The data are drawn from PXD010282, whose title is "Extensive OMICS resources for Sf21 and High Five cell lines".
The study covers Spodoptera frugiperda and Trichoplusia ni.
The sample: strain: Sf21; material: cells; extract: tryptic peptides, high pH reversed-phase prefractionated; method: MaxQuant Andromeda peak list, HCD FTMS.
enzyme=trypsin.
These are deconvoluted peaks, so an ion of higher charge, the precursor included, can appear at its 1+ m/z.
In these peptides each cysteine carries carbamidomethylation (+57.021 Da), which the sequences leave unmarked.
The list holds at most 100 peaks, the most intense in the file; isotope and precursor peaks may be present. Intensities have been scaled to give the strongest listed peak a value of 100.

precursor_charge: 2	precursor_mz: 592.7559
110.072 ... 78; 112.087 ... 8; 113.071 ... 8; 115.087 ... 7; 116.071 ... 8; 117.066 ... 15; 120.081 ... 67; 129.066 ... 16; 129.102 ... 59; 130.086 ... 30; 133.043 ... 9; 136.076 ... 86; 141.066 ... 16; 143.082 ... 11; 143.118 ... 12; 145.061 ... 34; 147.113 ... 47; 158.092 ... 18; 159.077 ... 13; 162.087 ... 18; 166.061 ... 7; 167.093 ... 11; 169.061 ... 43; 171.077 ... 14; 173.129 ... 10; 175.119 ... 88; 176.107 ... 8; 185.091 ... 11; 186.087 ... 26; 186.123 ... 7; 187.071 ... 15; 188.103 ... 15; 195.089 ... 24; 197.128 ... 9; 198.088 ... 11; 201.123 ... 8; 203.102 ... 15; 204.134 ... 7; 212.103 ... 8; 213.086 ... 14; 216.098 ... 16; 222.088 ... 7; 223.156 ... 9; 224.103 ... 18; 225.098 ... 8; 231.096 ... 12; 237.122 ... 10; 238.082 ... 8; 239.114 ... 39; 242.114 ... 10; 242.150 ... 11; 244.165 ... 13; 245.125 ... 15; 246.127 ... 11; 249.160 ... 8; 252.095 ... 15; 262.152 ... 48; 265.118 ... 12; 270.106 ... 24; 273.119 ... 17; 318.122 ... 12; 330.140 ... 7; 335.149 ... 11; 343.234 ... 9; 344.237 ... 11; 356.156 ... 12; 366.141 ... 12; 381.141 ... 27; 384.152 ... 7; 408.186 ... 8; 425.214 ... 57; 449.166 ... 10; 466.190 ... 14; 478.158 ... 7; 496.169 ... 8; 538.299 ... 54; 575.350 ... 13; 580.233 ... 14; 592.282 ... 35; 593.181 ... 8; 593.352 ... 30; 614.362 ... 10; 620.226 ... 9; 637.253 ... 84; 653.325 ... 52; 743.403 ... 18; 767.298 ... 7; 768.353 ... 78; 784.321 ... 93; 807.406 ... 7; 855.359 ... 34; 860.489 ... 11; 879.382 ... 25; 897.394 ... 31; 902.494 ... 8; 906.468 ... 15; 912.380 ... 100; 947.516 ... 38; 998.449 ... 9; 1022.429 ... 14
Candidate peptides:
1) EGTEDDLYSR (99%)
Mods: none
Elemental formula: C48H73N13O22
Calculated monoisotopic mass: 1183.4993 Da
Bond coverage: 8 of 9
Observed mass: 1183.497 Da
Order not fixed by the main ion series: E1-G2
Peak identities: y1 175.119 | imm. Y 136.076 | y6 768.353 | y3 425.214 | y4 538.299 | y5 653.325 | y2 262.152 | b2-H2O 169.061 | y7 897.394 | y7-H2O 879.382 | b3-H2O 270.106 | y1-NH3 158.092 | b2 187.071 | y2-NH3 245.125 | a2 159.077 | y8 998.449 | imm. R-NH3 112.087 | y3-NH3 408.186